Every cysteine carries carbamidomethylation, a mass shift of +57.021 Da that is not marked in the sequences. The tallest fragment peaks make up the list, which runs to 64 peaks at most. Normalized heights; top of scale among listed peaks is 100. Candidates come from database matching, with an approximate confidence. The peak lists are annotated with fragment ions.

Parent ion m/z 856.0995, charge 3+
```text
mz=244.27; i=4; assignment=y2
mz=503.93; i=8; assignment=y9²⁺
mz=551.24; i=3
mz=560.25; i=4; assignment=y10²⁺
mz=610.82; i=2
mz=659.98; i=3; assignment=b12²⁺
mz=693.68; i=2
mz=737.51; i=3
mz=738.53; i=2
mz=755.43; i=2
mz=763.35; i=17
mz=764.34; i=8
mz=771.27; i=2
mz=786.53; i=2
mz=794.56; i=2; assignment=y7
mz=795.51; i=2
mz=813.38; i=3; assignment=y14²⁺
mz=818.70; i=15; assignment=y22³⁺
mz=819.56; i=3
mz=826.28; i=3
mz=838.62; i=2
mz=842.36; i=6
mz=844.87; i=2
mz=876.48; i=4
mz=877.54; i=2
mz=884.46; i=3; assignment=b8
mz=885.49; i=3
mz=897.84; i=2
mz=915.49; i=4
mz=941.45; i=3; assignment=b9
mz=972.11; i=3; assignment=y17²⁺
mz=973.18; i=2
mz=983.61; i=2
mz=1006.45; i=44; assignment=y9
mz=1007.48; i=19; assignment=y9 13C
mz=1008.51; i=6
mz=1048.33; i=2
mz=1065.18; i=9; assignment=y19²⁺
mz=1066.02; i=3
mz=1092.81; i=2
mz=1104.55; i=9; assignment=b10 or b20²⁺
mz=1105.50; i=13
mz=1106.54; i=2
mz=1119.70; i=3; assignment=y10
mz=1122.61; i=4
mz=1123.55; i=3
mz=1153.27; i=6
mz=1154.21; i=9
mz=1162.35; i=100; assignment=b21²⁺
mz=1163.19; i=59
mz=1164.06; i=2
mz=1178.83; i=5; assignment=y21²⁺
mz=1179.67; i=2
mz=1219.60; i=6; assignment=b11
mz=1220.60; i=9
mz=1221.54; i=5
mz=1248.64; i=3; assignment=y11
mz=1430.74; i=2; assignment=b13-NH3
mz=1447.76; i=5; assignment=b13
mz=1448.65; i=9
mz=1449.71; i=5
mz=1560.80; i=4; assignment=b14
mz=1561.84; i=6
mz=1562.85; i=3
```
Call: LPLNGELFGYDVEIPDGHQIDPK [very strong, 99%]
Formula: C117H176N28O37; Calculated mass: 2565.2751 Da; Precursor mass error: +0.6 ppm; Explained intensity: 52%; Backbone bonds with an ion: 12 of 22; Order not shown by the fragments: L3-N4, G5-E6, L7-F8, Y10-D11, P15-D16, G17-D21, P22-K23

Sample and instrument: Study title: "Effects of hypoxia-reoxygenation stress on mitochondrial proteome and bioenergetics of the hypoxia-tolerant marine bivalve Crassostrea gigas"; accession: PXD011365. Sampled organism(s): Magallana gigas. Recorded for this sample: material: gill mitochondria; extract: phosphoprotein-enriched mitochondrial proteins. enzyme=trypsin. Fragmentation used: CID. Fragment tolerance: 0.5 m/z.